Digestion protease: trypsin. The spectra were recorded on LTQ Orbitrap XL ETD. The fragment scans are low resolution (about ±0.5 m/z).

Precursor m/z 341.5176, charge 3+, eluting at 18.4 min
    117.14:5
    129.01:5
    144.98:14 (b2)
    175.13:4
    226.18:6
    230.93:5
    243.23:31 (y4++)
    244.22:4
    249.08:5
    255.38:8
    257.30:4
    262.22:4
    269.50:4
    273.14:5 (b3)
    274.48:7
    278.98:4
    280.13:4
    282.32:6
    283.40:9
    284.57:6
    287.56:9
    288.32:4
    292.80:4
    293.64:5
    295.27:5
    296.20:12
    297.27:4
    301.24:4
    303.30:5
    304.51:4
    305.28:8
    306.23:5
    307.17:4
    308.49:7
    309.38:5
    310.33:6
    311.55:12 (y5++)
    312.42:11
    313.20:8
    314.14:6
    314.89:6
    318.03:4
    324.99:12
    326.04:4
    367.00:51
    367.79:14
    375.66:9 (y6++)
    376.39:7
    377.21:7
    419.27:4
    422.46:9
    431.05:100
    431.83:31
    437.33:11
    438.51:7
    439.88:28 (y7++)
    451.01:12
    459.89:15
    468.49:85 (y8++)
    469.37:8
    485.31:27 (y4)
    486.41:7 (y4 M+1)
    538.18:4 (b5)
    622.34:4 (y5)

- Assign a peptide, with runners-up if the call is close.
  SGQQHPLQK (almost certain)